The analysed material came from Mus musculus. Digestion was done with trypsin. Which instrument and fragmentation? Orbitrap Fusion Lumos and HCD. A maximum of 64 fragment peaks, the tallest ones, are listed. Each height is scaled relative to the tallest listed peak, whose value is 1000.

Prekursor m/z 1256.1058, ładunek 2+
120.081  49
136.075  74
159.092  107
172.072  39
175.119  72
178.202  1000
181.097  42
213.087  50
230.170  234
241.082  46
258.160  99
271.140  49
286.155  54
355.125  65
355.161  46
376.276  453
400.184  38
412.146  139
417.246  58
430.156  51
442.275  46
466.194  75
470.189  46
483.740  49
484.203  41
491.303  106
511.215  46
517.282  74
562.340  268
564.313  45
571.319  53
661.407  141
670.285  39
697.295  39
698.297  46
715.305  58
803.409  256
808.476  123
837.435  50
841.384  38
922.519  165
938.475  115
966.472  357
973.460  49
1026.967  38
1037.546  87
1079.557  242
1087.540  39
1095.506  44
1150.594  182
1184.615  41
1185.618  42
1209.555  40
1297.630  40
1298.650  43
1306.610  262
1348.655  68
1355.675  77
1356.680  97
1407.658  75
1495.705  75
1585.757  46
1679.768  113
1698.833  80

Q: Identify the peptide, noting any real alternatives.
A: EENGVWVLNDGNFDNFVADK[TMT6plex]
Confidence: very strong

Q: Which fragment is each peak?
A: 376.276 [y1], 562.340 [y3], 230.170 [intact tag], 922.519 [y6], 661.407 [y4], 412.146 [b4-H2O], 808.476 [y5], 159.092 [Imm-W], 491.303 [y2], 1356.680 [y10 M+1], 1037.546 [y7], 1355.675 [y10], 355.125 [b3-H2O], 715.305 [b6], 430.156 [b4], 120.081 [Imm-F], 271.140 [internal NGV], 241.082 [b2-H2O], 511.215 [b5-H2O], 1298.650 [y9], 1185.618 [y8 M+1], 1184.615 [y8], 697.295 [b6-H2O], 400.184 [internal ENGV]

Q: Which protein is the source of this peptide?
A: Protein disulfide-isomerase A4 (Pdia4, P08003), residues 53 to 72.

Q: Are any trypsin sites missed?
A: It has none.

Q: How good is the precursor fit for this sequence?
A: That is an error of +2.1 ppm, since the calculated m/z is 1256.1031.